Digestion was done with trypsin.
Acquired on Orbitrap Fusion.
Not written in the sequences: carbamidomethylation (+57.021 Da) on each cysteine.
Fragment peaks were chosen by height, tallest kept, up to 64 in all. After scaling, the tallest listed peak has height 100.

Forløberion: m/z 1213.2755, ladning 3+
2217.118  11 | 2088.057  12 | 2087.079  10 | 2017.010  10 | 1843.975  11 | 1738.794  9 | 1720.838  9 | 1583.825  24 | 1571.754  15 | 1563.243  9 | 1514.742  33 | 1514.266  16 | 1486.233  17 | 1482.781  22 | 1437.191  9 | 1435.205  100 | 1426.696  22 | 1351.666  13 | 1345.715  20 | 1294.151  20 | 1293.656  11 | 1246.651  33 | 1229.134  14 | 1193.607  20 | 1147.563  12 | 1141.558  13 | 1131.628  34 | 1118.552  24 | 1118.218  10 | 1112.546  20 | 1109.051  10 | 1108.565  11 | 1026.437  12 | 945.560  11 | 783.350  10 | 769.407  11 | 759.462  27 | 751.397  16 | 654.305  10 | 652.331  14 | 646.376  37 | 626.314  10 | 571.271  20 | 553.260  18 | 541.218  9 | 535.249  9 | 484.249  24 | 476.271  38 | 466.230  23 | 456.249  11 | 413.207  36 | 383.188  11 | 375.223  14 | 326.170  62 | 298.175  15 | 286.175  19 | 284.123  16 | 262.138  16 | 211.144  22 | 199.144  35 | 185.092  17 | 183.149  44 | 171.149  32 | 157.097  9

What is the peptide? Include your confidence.
VVSPIDGTPADEAGIEAGDFITHVDGESVLGLTLDK [firm]

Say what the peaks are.
y(2) (262.138), y(3) (375.223), y(4) (476.271), y(6) (646.376), y(7) (759.462), y(9) (945.560), y(11) (1131.628), y(12) (1246.651), y(13) (1345.715), y(14) (1482.781), y(15) (1583.825), y(17) (1843.975), y(20) (2087.079), y(21)++ (1108.565), y(23)++ (1193.607), y(24)++ (1229.134), y(25)++ (1293.656), y(28)++ (1435.205), y(31)++ (1571.754), y(33)+++ (1118.218), b(2) (199.144), b(3) (286.175), b(8) (769.407), y(28)-NH3++ (1426.696), y(31)-NH3++ (1563.243), b(8)-H2O (751.397), a(2) (171.149), int(SP-CO) (157.097), int(PI-CO) (183.149), int(SP) (185.092), int(PI) (211.144), int(PAD) (284.123), int(SPI) (298.175), int(PID) (326.170), y(33)+++ isotope (1118.552), y(25)++ isotope (1294.151)